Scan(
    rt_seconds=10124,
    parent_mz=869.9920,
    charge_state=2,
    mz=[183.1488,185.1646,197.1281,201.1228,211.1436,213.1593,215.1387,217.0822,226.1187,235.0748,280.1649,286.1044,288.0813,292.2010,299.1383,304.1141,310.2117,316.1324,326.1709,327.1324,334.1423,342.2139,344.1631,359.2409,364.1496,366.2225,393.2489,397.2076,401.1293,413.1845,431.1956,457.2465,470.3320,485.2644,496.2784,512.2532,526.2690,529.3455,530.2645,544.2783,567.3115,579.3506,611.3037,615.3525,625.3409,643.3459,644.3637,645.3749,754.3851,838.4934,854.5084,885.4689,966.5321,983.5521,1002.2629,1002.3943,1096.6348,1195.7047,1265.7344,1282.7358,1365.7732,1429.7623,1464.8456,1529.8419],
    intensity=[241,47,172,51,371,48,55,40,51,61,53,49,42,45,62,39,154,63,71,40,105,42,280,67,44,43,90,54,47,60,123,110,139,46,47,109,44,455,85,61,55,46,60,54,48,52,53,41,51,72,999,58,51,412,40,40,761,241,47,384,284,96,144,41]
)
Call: LPVM[+15.9949]SVLEPLDAVALR 99%
Modifications: oxidation on M4; Elemental formula: C78H135N19O23S; Calculated mass: 1737.9699 Da; Error: -0.3 ppm; Cleavages seen: 10 of 15; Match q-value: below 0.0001; From protein: ATP-dependent Clp protease ATP-binding subunit ClpX (clpX, Q8KFC3); Position in protein: 325-340
Ions assigned: 854.51 = y8; 1096.63 = y10; 529.35 = y5; 983.55 = y9; 1282.74 = y12; 211.14 = b2; 1365.77 = y13-CH4SO; 344.16 = internal PVM[+15.9949]; 1195.70 = y11; 183.15 = a2; 197.13 = internal PV; 310.21 = b3; 1464.85 = y14-CH4SO; 431.20 = internal PVM[+15.9949]S; 457.25 = b4; 334.14 = internal VM[+15.9949]S; 1429.76 = y13; 393.25 = b4-CH4SO; 530.26 = internal PVM[+15.9949]SV; 326.17 = internal PLD; 359.24 = y3; 316.13 = internal VM[+15.9949]S-H2O; 544.28 = b5; 235.07 = internal M[+15.9949]S; 885.47 = b8; 567.31 = internal PLDAVA; 397.21 = internal PLDA; 615.35 = a6; 644.36 = y6; 643.35 = b6; 966.53 = y9-NH3; 213.16 = internal VL; 625.34 = b6-H2O; 496.28 = internal PLDAV; 185.16 = internal VL-CO; 579.35 = b6-CH4SO; 292.20 = b3-H2O; 526.27 = b5-H2O; 342.21 = y3-NH3

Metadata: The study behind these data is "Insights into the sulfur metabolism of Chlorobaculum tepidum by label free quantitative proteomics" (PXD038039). Material from Chlorobaculum tepidum TLS was analysed. Label-free proteomics of the green sulfur bacterium Chlorobaculum tepidum at different metabolic states: sulfur production (10 h), start (20 h) and end (40 h) of sulfur consumption after incubation. Whole cell lysates and purified extracellular sulfur globules were analysed. Sample details: material: whole cell lysate; time: 20 hours post incubation. The protease used was trypsin. MS2 fragmentation method: HCD.